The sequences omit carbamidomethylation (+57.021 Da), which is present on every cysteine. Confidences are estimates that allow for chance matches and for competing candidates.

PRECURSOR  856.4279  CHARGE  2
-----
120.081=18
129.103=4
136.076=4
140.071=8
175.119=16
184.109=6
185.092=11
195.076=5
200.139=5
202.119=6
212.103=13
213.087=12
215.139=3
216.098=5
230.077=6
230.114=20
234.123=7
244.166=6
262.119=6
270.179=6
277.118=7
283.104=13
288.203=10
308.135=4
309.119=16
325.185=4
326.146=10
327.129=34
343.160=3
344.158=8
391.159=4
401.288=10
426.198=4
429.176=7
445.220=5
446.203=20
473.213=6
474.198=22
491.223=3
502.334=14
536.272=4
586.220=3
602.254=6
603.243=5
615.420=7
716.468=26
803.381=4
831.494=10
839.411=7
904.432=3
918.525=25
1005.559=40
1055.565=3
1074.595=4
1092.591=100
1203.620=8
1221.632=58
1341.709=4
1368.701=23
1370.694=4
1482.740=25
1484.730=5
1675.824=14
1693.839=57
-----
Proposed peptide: QTNFESSSDTLTLLR (0.99)
Precursor error: -0.7 ppm
Explained intensity: 70%
Backbone bonds with an ion: 13 of 14
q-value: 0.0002
Observed mass: 1710.841 Da
Peptide ends: one end was not made by the enzyme
Labelled peaks: 120.081 immonium F | 175.119 y1 | 202.119 a2 | 212.103 b2-H2O | 213.087 b2-NH3 | 215.139 int. TL | 216.098 int. TN | 230.114 b2 | 234.123 int. NF-CO | 262.119 int. NF | 277.118 int. FE | 288.203 y2 | 326.146 b3-H2O | 327.129 b3-NH3 | 344.158 b3 | 391.159 int. NFE | 401.288 y3 | 473.213 b4-H2O | 474.198 b4-NH3 | 491.223 b4 | 502.334 y4 | 602.254 b5-H2O | 603.243 b5-NH3 | 615.420 y5 | 716.468 y6 | 831.494 y7 | 918.525 y8 | 1005.559 y9 | 1092.591 y10 | 1203.620 y11-H2O | 1221.632 y11 | 1368.701 y12 | 1482.740 y13

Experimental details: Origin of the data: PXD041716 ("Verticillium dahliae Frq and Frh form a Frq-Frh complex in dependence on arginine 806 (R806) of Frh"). The analysed material came from Verticillium dahliae JR2. Sample conditions: strain: JR2; material: mycelium; medium: simulated xylem medium; time: 2 days; extract: GFP pull-down eluate. Proteins were subjected to digestion with trypsin. Mass spectrometer: Q Exactive HF. Processing: isotope clusters collapsed and converted to charge 1; other peaks left as measured.